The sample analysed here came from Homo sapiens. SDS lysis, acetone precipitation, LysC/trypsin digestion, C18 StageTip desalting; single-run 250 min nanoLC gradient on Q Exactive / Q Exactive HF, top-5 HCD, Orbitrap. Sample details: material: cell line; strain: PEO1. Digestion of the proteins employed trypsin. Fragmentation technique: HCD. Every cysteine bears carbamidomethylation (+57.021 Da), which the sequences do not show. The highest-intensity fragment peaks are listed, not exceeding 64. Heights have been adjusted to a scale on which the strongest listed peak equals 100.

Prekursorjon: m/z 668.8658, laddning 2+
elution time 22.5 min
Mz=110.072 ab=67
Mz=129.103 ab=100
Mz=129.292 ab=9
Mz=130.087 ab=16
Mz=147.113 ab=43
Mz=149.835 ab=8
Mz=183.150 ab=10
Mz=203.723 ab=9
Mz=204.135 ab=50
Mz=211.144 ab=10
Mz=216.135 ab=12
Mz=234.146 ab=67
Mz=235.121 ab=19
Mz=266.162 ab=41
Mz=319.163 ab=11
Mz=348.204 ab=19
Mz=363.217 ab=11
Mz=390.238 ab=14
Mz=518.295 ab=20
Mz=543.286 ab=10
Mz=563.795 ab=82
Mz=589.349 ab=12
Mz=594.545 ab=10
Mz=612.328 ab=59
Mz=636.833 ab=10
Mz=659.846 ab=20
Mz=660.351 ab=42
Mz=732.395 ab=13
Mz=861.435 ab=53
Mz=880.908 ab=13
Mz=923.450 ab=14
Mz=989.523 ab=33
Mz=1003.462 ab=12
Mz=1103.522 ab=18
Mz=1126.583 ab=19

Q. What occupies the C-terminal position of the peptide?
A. Lysine [K].

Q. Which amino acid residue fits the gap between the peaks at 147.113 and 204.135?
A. The difference is 57.022, which corresponds to glycine (G), residue mass 57.021.

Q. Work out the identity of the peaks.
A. 110.072 = imm H; 129.103 = y1-H2O; 130.087 = y1-NH3; 147.113 = y1; 183.150 = a2; 204.135 = y2; 211.144 = b2; 235.121 = internal-PH; 266.162 = internal-HK; 319.163 = y3; 348.204 = b3; 363.217 = internal-PHK; 518.295 = y5; 563.795 = y10^2; 612.328 = y11^2; 660.351 = precursor-NH3^2; 732.395 = y7; 861.435 = y8; 989.523 = y9; 1126.583 = y10

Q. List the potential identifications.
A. IPHKEVDKADGK (prob. 0.99)

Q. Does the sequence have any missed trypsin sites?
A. Count: 2. Location: after K4 and K8.

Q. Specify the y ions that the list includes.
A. y1, y2, y3, y5, y7, y8, y9, y10 and y11.